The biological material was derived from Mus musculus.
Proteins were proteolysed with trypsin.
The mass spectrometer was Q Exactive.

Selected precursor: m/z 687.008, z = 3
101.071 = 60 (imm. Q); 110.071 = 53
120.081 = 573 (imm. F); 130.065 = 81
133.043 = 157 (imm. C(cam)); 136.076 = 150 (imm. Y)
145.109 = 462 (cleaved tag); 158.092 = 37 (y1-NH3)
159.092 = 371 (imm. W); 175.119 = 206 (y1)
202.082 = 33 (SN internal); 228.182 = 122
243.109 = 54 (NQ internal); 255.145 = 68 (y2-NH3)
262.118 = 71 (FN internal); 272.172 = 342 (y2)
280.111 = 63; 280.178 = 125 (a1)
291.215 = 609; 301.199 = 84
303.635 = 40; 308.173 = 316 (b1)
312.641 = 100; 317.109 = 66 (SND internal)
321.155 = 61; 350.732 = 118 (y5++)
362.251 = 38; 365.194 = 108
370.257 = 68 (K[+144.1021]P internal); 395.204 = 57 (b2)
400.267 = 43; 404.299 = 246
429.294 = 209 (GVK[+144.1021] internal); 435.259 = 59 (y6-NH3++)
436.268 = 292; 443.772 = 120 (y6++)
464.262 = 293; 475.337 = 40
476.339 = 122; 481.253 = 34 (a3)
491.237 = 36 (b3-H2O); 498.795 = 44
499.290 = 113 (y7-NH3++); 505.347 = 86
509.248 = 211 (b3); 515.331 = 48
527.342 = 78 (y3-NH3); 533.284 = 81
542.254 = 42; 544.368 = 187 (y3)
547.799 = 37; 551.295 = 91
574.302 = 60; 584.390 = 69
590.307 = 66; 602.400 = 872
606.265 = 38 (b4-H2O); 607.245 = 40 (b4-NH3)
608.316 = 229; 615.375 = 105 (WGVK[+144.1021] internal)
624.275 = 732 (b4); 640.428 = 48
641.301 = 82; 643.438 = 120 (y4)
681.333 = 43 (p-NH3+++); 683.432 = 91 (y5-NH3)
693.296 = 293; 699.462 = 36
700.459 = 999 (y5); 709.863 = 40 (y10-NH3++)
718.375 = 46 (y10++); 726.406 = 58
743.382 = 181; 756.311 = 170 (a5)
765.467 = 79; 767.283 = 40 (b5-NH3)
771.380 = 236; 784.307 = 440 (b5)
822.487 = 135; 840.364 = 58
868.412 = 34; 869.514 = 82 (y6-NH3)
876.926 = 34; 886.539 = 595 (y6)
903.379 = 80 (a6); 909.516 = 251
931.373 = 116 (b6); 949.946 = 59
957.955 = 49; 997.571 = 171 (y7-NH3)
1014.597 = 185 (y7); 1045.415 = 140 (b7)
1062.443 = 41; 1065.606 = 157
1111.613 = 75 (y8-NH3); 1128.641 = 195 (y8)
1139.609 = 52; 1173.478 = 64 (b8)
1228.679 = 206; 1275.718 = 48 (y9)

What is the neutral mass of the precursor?
2058.002 Da, which is the difference m/z − 1.00728 multiplied by 3.

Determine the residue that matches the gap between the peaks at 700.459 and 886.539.
Subtraction gives 186.080, which matches the residue mass of tryptophan (W) (186.079).

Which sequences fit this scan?
[+144.1021]-YSNDC[+57.0215]FNQWGVK[+144.1021]PR
ID confidence: 0.99
Competing matches: none in contention

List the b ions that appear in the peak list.
b1, b2, b3, b4, b5, b6, b7 and b8.